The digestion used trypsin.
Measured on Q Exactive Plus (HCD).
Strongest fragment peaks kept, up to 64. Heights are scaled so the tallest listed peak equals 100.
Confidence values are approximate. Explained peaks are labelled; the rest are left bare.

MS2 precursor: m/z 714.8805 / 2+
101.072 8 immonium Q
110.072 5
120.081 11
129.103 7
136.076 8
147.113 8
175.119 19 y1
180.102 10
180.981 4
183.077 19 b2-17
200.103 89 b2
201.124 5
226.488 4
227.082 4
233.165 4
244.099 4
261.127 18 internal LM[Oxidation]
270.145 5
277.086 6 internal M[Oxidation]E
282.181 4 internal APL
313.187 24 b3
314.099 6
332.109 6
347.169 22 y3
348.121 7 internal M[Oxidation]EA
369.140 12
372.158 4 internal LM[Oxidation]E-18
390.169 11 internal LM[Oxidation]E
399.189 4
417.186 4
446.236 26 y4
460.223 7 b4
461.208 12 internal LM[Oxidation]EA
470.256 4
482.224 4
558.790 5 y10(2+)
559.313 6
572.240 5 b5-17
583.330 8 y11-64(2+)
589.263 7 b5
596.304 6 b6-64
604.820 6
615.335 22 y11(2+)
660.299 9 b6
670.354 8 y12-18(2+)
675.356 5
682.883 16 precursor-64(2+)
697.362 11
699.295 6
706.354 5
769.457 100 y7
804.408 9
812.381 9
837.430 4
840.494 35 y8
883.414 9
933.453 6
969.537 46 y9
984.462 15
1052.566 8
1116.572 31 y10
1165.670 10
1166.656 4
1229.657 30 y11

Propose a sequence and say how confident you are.
AQLM[Oxidation]EAPLIVGDR
Confidence: 99%
Close rivals: -

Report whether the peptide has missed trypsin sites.
Missed sites: 0.